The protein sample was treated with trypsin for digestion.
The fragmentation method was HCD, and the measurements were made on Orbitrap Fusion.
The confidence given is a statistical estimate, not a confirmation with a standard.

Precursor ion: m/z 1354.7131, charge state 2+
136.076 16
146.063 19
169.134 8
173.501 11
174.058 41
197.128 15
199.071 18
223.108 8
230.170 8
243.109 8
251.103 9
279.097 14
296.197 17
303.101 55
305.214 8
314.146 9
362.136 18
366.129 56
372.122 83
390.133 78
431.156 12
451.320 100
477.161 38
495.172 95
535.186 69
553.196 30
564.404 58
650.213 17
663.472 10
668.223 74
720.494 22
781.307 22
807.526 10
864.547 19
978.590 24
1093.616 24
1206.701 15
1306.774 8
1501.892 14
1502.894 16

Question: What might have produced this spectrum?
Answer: (ac)-MESYDIIANQPVVIDNGSGVIK(tmtpro) (confident)

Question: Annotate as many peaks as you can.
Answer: 136.076: Y immonium; 146.063: a1; 169.134: int(PV-28); 174.058: b1; 197.128: int(PV); 223.108: int(SY-28); 243.109: int(NQ); 251.103: int(SY); 279.097: int(YD); 296.197: int(PVV); 303.101: b2; 305.214: intact tag; 314.146: int(ANQ); 362.136: a3; 366.129: int(SYD); 372.122: b3-18; 390.133: b3; 451.320: y1; 495.172: int(ESYD); 535.186: b4-18; 553.196: b4; 564.404: y2; 650.213: b5-18; 663.472: y3; 668.223: b5; 720.494: y4; 781.307: b6; 807.526: y5; 864.547: y6; 978.590: y7; 1093.616: y8; 1206.701: y9; 1501.892: y12; 1502.894: y12 iso1

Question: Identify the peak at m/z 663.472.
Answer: m/z 663.472 is due to y3, that is, the last 3 residues (VIK), charge 1+.

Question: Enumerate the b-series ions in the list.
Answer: b1, b2, b3, b4, b5 and b6.

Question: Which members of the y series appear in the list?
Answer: y1, y2, y3, y4, y5, y6, y7, y8, y9 and y12.